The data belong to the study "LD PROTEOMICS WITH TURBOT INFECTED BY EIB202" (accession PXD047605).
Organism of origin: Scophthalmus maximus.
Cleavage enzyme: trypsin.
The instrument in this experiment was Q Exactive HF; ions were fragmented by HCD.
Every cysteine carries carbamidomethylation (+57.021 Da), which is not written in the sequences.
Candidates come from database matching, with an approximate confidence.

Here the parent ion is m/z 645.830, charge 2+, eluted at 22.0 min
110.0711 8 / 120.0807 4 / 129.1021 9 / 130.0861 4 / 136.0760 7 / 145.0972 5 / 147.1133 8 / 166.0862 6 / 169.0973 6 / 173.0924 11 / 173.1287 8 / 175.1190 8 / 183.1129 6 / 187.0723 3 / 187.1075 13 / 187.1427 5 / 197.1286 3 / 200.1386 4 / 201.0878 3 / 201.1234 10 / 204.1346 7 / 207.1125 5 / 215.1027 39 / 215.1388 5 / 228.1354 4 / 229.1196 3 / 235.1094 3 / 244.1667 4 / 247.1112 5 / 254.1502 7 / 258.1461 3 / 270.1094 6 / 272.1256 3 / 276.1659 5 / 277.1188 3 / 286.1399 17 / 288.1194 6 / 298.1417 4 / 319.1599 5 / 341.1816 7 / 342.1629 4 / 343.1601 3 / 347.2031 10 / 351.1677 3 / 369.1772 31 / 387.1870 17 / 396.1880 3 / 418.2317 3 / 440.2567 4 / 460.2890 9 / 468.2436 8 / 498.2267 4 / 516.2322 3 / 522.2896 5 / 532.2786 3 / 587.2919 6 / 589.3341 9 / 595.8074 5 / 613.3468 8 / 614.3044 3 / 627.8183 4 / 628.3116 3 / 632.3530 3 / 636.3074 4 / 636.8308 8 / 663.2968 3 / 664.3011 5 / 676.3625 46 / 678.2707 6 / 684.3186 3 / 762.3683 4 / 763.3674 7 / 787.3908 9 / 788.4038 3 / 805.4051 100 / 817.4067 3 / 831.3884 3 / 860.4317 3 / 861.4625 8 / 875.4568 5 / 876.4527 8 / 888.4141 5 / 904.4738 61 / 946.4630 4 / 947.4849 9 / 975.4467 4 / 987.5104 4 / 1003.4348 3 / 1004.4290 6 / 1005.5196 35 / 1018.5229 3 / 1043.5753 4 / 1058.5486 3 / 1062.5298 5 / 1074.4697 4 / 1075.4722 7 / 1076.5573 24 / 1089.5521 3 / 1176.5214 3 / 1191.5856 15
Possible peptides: {"VDATVESEIATR": "99%"}
Mods: none
Chemical formula: C53H91N15O22
Theoretical neutral mass: 1289.6463 Da
Matched intensity: 64%
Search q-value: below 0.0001
Neutral mass: 1289.645 Da
Explained peaks: 175.12 y1, 276.17 y2, 347.20 y3, 460.29 y4, 589.33 y5, 676.36 y6, 805.41 y7, 904.47 y8, 1005.52 y9, 1076.56 y10, 1191.59 y11, 215.10 b2, 286.14 b3, 387.19 b4, 787.39 y7-H2O, 987.51 y9-H2O, 1058.55 y10-H2O, 587.29 y11-H2O²⁺, 369.18 b4-H2O, 468.24 b5-H2O, 684.32 b7-H2O, 187.11 a2, 258.15 a3, 636.83 precursor-H2O²⁺, 145.10 AT-CO internal, 173.09 AT internal, 173.13 TV-CO internal, 183.11 TV-H2O internal, 187.07 DA internal, 201.12 TV internal, 229.12 VE internal, 270.11 DAT-H2O internal, 288.12 DAT internal